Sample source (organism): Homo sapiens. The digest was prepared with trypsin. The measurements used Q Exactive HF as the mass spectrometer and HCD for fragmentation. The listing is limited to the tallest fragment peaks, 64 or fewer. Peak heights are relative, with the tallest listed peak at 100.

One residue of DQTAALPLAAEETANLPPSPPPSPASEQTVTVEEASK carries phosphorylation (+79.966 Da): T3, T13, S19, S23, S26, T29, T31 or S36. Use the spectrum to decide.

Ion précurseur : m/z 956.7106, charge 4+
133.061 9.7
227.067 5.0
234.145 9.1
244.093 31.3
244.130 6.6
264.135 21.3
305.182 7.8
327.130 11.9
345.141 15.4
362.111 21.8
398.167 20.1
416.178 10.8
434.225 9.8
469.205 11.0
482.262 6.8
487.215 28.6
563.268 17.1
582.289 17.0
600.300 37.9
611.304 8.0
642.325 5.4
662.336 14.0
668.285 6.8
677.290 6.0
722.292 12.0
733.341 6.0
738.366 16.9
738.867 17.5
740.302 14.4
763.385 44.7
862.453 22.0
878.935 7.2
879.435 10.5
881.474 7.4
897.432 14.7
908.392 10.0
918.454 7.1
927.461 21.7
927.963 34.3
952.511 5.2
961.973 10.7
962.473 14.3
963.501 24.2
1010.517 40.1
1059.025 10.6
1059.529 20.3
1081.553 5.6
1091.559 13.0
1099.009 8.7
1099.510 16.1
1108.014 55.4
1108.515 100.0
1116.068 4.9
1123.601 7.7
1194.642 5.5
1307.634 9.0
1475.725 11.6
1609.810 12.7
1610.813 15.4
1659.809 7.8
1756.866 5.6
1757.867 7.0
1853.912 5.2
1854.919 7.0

The modification is assigned to S19: DQTAALPLAAEETANLPPS(ph)PPPSPASEQTVTVEEASK. y17 2+ at 878.935, y18 2+ at 927.461 and y16 at 1659.809 will fit S19 but will not fit S23. y21 2+ at 1108.014 and b16 at 1609.810: consistent with S19, not with T13. ion(s): y14 2+ at 738.366, y18 2+ at 927.461 and y14 at 1475.725 | fits: S19 | does not fit: S26.

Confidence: 99%
Marked peaks:
| m/z | ion |
|---|---|
| 227.067 | b2-NH3 |
| 234.145 | y2 |
| 244.093 | b2 |
| 244.130 | internal-TAA |
| 305.182 | y3 |
| 327.130 | b3-H2O |
| 345.141 | b3 |
| 362.111 | internal-PPS(ph) |
| 398.167 | b4-H2O |
| 416.178 | b4 |
| 434.225 | y4 |
| 469.205 | b5-H2O |
| 482.262 | internal-PLAAE |
| 487.215 | b5 |
| 563.268 | y5 |
| 582.289 | b6-H2O |
| 600.300 | b6 |
| 611.304 | internal-PLAAEE |
| 662.336 | y6 |
| 738.366 | y14 2+ |
| 738.867 | y14 2+ iso1 |
| 763.385 | y7 |
| 862.453 | y8 |
| 878.935 | y17 2+ |
| 879.435 | y17 2+ iso1 |
| 881.474 | b9 |
| 918.454 | y18-H2O 2+ |
| 927.461 | y18 2+ |
| 927.963 | y18 2+ iso1 |
| 952.511 | b10 |
| 961.973 | y19-H3PO4 2+ |
| 962.473 | y19-H3PO4 2+ iso1 |
| 963.501 | y9 |
| 1059.025 | y21-H3PO4 2+ |
| 1059.529 | y21-H3PO4 2+ iso1 |
| 1081.553 | b11 |
| 1091.559 | y10 |
| 1099.009 | y21-H2O 2+ |
| 1099.510 | y21-NH3 2+ |
| 1108.014 | y21 2+ |
| 1108.515 | y21 2+ iso1 |
| 1307.634 | y12 |
| 1475.725 | y14 |
| 1609.810 | b16 |
| 1610.813 | b16 iso1 |
| 1659.809 | y16 |
| 1756.866 | y17 |
| 1757.867 | y17 iso1 |
| 1853.912 | y18 |
| 1854.919 | y18 iso1 |